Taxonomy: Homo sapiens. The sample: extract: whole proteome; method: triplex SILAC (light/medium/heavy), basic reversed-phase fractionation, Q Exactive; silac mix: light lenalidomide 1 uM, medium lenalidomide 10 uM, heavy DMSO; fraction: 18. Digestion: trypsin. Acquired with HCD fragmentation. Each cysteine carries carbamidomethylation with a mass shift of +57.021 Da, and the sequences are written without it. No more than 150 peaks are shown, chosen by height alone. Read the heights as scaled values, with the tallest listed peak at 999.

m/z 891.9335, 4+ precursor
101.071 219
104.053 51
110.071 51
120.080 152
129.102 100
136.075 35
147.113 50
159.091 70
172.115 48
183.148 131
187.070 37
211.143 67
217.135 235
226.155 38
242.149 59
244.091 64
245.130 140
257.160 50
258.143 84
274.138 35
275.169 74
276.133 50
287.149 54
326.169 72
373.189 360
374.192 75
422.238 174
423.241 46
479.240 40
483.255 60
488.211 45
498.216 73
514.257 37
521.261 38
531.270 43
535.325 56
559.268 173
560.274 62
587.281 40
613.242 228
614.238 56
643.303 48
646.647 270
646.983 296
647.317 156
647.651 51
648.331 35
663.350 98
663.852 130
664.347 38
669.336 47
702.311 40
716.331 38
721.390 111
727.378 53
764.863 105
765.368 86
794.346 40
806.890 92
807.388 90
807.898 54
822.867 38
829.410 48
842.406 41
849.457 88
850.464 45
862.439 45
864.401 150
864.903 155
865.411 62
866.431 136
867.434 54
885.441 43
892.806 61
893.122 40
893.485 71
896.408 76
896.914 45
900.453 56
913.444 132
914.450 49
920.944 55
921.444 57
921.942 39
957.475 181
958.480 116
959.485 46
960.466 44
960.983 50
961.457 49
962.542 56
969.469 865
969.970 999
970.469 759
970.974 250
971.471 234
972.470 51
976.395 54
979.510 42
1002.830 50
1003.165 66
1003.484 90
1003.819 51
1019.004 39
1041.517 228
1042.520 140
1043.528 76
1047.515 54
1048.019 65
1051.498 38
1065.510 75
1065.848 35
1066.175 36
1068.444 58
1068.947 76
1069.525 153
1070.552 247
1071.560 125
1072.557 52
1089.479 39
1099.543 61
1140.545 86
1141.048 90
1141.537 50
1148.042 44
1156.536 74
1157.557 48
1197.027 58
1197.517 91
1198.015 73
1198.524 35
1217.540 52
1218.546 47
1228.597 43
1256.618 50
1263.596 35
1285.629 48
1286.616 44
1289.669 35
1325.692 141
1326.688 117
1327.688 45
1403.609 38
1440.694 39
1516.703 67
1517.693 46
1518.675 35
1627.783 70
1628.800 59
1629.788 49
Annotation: immonium Q at 101.071; immonium M at 104.053; immonium H at 110.071; immonium F at 120.080; y1-H2O at 129.102; y1 at 147.113; immonium W at 159.091; internal PL-CO at 183.148; internal GE at 187.070; internal PL at 211.143; a2 at 217.135; internal PK at 226.155; internal LQ at 242.149; internal GEG at 244.091; b2 at 245.130; y2-H2O at 257.160; y2-NH3 at 258.143; y2 at 275.169; internal FQ at 276.133; internal PLD at 326.169; b3 at 373.189; b3 iso1 at 374.192; y3 at 422.238; y3 iso1 at 423.241; internal PKEQ at 483.255; internal PFGEG at 488.211; internal PLDGD at 498.216; b8++ at 521.261; a4 at 531.270; y4 at 535.325; b4 at 559.268; b4 iso1 at 560.274; internal PFGEGV at 587.281; internal PLDGDD at 613.242; y16+++ at 646.647; y16+++ iso1 at 646.983; y16+++ iso2 at 647.317; y16+++ iso3 at 647.651; y10++ at 663.350; y10++ iso1 at 663.852; internal PKEQPF at 727.378; b13++ at 764.863; b13++ iso1 at 765.368; y13++ at 806.890; y13++ iso1 at 807.388; y6 at 849.457; y6 iso1 at 850.464; y14++ at 864.401; y14++ iso1 at 864.903; y14++ iso2 at 865.411; y15++ at 920.944; y15++ iso1 at 921.444; y15++ iso2 at 921.942; y16-H2O++ at 960.466; y7 at 962.542; y16++ at 969.469; y16++ iso1 at 969.970; y16++ iso2 at 970.469; y16++ iso3 at 970.974; y26+++ at 1002.830; y26+++ iso1 at 1003.165; y17++ at 1019.004; b8 at 1041.517; b8 iso1 at 1042.520; b8 iso2 at 1043.528; y18++ at 1047.515; y18++ iso1 at 1048.019; y20++ at 1140.545; y20++ iso1 at 1141.048; b10 at 1285.629; y10 at 1325.692; y10 iso1 at 1326.688; y10 iso2 at 1327.688; b14 at 1627.783; b14 iso1 at 1628.800
ID: MLQWPKEQPFGEGVPLDGDDPEHIQWIFQK (99%)
Mods: none | Precursor mass error: -3.8 ppm | Protein match: NEDD8-activating enzyme E1 catalytic subunit (UBA3, Q8TBC4) | Position in protein: 255-284 | Protein's organism: Homo sapiens